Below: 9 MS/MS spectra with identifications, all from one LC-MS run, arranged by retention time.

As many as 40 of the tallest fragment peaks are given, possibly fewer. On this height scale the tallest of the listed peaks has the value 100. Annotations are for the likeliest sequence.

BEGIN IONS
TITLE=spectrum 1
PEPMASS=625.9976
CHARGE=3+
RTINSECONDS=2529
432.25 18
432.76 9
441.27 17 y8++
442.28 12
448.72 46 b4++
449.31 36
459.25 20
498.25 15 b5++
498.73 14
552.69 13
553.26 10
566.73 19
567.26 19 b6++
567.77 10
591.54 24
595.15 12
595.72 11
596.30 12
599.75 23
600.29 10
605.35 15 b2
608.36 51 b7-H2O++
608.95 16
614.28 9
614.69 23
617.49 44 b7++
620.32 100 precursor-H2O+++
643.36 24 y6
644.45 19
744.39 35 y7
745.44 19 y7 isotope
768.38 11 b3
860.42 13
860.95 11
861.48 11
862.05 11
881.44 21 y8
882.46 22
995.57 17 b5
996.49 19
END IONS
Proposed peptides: {"(tmtpro)-HYYQVHTGVNPTR": "high, 99%"}
PTMs: a TMTpro tag on the N-terminus | Formula: C78[13C]7H127N23[15N]2O23 | Error: -0.1 ppm | Share of listed intensity explained: 52% | Protein match: Glutathione S-transferase domain protein (KY5_7804c, A0A291QMN9) | Neutral mass: 1874.971 Da | Order not shown by the fragments: H1-Y2, G8-R13

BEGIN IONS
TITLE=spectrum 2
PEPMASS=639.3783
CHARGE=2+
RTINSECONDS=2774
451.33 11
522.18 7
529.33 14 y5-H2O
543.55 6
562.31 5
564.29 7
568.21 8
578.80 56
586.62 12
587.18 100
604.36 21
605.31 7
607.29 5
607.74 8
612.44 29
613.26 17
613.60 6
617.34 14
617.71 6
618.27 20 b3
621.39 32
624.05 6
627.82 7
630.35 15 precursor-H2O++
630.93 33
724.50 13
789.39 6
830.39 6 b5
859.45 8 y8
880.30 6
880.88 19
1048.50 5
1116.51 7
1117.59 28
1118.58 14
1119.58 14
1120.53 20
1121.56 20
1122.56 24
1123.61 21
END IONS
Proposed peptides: {"(tmtpro)-NAQLVTTAR": "fairly high, 90%"}
PTMs: a TMTpro tag on the N-terminus | Formula: C48[13C]7H97N15[15N]2O17 | Error: -0.3 ppm | Share of listed intensity explained: 9% | Protein match: Regulatory protein (KY5_1001, A0A291Q2S4) | Neutral mass: 1276.742 Da | Order not shown by the fragments: A2-Q3, L4-V5, T6-R9

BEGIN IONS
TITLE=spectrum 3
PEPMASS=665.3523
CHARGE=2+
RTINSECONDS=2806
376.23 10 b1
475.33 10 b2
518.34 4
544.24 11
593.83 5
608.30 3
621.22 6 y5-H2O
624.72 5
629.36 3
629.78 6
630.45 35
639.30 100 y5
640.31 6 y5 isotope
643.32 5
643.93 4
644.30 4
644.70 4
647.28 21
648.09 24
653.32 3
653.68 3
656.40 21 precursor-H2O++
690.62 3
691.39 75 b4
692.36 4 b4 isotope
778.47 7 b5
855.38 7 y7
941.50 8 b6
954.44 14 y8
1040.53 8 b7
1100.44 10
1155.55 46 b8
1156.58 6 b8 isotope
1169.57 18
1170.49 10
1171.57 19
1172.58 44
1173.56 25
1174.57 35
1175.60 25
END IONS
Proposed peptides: {"(tmtpro)-AVTDSYVDR": "high, 99%"}
PTMs: a TMTpro tag on the N-terminus | Formula: C51[13C]7H93N13[15N]2O20 | Error: +0.3 ppm | Share of listed intensity explained: 50% | Protein match: Exodeoxyribonuclease III (KY5_6655, A0A291QJP9) | Neutral mass: 1328.690 Da | Order not shown by the fragments: T3-D4

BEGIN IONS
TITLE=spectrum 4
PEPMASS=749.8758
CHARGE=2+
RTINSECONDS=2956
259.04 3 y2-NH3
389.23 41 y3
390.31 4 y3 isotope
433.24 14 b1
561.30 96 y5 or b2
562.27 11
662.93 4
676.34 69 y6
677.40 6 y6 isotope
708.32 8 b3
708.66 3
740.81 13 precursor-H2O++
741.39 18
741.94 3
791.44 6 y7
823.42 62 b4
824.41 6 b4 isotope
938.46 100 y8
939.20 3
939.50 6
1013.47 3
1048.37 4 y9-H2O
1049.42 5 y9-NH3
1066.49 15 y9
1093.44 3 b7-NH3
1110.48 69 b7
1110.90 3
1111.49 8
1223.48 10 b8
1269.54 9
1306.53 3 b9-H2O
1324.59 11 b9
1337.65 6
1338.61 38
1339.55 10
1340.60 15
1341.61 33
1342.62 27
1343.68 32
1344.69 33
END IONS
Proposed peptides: {"(tmtpro)-QQFDDGDITR": "high, 99%"}
PTMs: a TMTpro tag on the N-terminus | Formula: C57[13C]7H100N16[15N]2O23 | Error: -0.9 ppm | Share of listed intensity explained: 67% | Protein match: Secreted protein (KY5_1819c, A0A291Q5S1) | Neutral mass: 1497.737 Da | Order not shown by the fragments: D5-D7

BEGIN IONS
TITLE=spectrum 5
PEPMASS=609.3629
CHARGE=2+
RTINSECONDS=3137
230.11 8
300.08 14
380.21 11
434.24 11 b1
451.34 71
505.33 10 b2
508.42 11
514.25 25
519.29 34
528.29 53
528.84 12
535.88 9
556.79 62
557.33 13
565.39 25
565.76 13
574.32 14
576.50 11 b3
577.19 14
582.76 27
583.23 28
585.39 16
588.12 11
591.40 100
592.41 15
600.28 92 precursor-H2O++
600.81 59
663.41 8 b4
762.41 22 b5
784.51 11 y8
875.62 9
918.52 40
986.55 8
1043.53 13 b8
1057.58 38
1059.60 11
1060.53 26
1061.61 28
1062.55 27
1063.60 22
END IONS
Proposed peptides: {"(tmtpro)-EAASVPLAR": "high, 99%"}
PTMs: a TMTpro tag on the N-terminus | Formula: C47[13C]7H93N13[15N]2O16 | Error: +1.0 ppm | Share of listed intensity explained: 17% | Neutral mass: 1216.711 Da | Order not shown by the fragments: P6-A8

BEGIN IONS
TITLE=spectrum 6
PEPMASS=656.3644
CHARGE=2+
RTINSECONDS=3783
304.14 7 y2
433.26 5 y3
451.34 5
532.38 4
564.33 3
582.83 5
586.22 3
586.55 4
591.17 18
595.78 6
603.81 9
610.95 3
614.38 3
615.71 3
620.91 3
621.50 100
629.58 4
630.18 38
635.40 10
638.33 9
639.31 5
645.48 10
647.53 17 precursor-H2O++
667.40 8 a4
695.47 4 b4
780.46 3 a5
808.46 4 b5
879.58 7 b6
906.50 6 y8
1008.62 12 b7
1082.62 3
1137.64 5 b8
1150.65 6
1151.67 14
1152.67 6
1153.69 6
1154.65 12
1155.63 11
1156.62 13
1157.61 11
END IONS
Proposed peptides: {"(tmtpro)-TAAFLAEER": "fairly high, 90%"}
PTMs: a TMTpro tag on the N-terminus | Formula: C52[13C]7H95N13[15N]2O18 | Error: -1.0 ppm | Share of listed intensity explained: 19% | Protein match: Methyltransferase (KY5_4520, A0A291QD77) | Neutral mass: 1310.714 Da | Order not shown by the fragments: A2-F4

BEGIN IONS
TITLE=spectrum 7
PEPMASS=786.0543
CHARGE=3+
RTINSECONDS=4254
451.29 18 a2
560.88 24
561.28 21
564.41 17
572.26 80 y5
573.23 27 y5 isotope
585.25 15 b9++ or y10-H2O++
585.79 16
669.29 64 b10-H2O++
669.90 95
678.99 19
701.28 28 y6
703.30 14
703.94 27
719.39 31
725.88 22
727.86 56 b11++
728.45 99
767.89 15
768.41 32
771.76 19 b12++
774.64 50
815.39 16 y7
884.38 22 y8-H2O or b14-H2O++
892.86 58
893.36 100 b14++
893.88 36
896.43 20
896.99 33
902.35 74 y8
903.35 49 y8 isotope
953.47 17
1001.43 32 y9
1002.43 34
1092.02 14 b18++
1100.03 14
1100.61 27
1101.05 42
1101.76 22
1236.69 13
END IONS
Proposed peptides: {"(tmtpro)-SSFSGLQGTWVSNEPQGDR": "fairly high, 90%"}
PTMs: a TMTpro tag on the N-terminus | Formula: C95[13C]7H155N27[15N]2O35 | Error: -0.2 ppm | Share of listed intensity explained: 43% | Protein match: Aspartokinase (KY5_4287, A0A291QCX7) | Neutral mass: 2355.141 Da | Order not shown by the fragments: S1-W10, P15-D18

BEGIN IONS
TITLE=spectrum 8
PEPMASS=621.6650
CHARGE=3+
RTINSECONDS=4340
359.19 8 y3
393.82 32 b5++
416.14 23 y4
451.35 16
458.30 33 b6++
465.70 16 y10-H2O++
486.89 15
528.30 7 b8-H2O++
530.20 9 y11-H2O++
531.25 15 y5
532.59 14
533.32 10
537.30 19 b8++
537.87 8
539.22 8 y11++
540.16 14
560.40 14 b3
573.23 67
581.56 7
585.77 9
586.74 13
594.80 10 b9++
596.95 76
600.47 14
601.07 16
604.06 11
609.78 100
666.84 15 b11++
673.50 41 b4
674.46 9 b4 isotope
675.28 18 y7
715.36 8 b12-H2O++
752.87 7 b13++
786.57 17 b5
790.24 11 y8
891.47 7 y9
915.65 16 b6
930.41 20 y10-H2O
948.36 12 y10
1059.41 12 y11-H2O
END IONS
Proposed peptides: {"(tmtpro)-AALLLEGTDGSDGPSR": "high, 99%"}
PTMs: a TMTpro tag on the N-terminus | Formula: C72[13C]7H132N20[15N]2O29 | Error: +1.4 ppm | Share of listed intensity explained: 50% | Protein match: Uncharacterized protein (KY5_1143c, A0A291Q353) | Neutral mass: 1861.973 Da | Order not shown by the fragments: A1-L3, G10-S11, P14-R16

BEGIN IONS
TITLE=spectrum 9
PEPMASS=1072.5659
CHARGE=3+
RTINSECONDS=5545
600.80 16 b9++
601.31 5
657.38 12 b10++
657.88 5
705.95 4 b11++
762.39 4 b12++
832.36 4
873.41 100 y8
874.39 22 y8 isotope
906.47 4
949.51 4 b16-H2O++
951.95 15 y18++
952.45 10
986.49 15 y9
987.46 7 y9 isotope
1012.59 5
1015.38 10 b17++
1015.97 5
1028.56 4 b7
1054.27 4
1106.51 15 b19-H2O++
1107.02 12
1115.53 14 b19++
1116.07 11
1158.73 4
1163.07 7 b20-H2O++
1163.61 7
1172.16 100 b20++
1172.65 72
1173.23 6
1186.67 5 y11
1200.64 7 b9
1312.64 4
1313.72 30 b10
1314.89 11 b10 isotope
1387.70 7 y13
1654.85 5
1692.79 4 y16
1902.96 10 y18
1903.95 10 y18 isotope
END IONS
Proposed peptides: {"(tmtpro)-VTHTATLGDIPLGTFSNSLLPGTVDNDR": "fairly high, 90%"}
PTMs: a TMTpro tag on the N-terminus | Formula: C134[13C]7H228N36[15N]2O47 | Error: -1.1 ppm | Share of listed intensity explained: 73% | Protein match: Phytase-like domain-containing protein (KY5_0552, A0A291Q1F8) | Neutral mass: 3214.676 Da | Order not shown by the fragments: V1-L7, G8-D9, G13-F15, S16-N17, S18-L19, P21-R28

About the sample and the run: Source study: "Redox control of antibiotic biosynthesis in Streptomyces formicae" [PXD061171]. The sample comes from Streptomyces formicae. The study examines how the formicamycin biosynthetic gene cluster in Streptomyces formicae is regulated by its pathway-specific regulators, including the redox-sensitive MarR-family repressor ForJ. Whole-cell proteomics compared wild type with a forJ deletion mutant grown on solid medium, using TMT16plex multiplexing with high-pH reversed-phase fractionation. Recorded for this sample: material: whole-cell biomass; medium: SFM agar; time: 5 days growth. The protease here was trypsin. Spectra from Orbitrap Eclipse, fragmentation method CID. Expect fragment mass errors of up to 0.5 m/z.